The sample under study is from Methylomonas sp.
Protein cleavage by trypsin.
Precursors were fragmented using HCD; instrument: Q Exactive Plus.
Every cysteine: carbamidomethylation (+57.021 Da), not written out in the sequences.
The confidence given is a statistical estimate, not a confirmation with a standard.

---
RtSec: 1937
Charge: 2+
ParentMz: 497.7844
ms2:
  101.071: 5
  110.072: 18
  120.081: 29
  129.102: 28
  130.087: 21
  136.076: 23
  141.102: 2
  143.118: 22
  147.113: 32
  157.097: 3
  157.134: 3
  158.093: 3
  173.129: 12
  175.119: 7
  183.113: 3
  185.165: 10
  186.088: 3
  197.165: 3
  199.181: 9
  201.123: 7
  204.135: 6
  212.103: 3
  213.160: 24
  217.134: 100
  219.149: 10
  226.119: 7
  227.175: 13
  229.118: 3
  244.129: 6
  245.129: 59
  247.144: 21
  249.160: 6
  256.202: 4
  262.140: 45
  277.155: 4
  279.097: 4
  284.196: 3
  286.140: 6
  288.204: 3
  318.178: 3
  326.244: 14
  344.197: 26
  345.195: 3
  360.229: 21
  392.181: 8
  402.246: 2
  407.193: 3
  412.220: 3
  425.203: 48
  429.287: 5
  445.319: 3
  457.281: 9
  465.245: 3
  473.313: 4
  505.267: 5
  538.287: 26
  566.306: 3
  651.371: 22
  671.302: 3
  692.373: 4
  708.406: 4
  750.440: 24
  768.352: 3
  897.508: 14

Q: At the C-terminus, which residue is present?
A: K = lysine.

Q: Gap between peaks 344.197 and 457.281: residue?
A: The difference is 113.084, which corresponds to leucine or isoleucine (L/I), residue mass 113.084.

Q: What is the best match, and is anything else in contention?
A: PFVLLYDK
Estimated confidence: almost certain
Lower-ranked matches: none

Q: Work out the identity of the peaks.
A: [(217.13, "a2"), (245.13, "b2"), (425.20, "y3"), (262.14, "y2"), (147.11, "y1"), (120.08, "immonium F"), (129.10, "y1-H2O"), (538.29, "y4"), (344.20, "b3"), (213.16, "VL internal"), (750.44, "y6"), (136.08, "immonium Y"), (651.37, "y5"), (360.23, "FVL internal"), (247.14, "FV internal"), (130.09, "y1-NH3"), (897.51, "y7"), (326.24, "VLL internal"), (227.18, "LL internal"), (185.17, "VL-CO internal"), (219.15, "FV-CO internal"), (199.18, "LL-CO internal"), (457.28, "b4"), (392.18, "LYD internal"), (249.16, "LY-CO internal"), (244.13, "y2-H2O"), (505.27, "LLYD internal"), (429.29, "a4"), (277.16, "LY internal"), (473.31, "FVLL internal"), (279.10, "YD internal"), (407.19, "y3-H2O")]

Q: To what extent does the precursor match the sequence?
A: m/z calculated: 497.7840. Resulting error: +0.7 ppm.

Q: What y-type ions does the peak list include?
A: y1, y2, y3, y4, y5, y6 and y7.

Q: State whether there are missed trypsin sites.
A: Count: 0.